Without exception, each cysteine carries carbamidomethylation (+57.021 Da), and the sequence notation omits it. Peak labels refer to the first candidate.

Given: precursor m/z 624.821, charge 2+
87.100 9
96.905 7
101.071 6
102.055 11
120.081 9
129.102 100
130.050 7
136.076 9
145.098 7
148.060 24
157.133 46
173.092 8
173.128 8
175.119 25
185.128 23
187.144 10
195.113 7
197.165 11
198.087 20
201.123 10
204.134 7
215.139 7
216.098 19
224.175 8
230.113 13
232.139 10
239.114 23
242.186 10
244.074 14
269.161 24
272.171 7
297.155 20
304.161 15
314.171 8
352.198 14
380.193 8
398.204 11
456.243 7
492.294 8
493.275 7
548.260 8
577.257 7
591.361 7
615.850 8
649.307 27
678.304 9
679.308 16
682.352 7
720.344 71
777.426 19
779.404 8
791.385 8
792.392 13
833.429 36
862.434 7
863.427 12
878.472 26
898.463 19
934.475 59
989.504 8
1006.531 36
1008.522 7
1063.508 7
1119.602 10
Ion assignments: {"175.12": "y1", "198.09": "b3-H2O", "216.10": "b3", "232.14": "y2", "297.16": "b4-H2O", "398.20": "b5-H2O", "548.26": "y5", "649.31": "y6", "720.34": "y7", "833.43": "y8", "934.48": "y9"}
Shortlist:
1. GGTVTIATNMAGR (confidence 0.99)
PTMs: none | Theoretical neutral mass: 1247.6292 Da | Intensity explained: 30% | Backbone bonds with an ion: 8 of 12

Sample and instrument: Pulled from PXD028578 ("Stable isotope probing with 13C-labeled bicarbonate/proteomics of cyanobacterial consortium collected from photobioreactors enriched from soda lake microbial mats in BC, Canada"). Sample details: organism: cyanobacterial consortium (Candidatus Phormidium alkaliphilum with heterotrophic bacteria); material: cell pellet; treatment: 13C-bicarbonate (2% 13C); setting: stirred photobioreactor, 16:8 h light:dark. For digestion, trypsin was used. Data were collected with HCD fragmentation on Q Exactive.